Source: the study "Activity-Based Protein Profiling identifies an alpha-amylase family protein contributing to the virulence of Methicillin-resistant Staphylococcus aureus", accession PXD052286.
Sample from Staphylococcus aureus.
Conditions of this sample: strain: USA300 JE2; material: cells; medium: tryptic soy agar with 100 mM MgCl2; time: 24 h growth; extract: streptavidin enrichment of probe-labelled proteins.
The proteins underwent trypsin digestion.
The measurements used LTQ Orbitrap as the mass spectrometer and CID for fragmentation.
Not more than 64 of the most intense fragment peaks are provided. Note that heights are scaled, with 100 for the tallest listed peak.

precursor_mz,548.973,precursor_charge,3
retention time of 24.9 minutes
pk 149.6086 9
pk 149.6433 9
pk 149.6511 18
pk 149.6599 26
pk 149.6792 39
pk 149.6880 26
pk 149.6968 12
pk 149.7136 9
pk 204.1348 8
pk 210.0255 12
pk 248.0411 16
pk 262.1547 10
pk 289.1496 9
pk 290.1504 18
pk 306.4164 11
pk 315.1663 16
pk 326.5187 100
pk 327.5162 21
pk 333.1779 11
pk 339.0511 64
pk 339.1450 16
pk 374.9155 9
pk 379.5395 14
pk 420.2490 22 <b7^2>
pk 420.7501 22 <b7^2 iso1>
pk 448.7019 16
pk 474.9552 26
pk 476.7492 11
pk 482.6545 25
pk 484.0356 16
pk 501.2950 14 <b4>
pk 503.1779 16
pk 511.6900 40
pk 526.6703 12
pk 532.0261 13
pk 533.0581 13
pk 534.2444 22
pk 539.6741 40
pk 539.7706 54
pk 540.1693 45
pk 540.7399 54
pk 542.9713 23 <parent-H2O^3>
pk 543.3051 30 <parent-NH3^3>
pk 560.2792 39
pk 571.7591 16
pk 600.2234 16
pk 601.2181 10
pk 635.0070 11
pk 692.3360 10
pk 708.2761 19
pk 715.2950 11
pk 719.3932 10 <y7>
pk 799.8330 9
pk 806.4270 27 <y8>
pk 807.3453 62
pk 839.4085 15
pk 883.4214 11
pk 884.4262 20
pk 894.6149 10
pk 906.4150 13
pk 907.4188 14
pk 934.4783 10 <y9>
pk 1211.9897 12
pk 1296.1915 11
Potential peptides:
- HLHIPLQSGSDTVLK (fairly high, 90%)
PTMs: none | Theoretical neutral mass: 1643.8995 Da | Cleavages seen: 4 of 14 | Order not shown by the fragments: H1-I4, P5-L6, G9-K15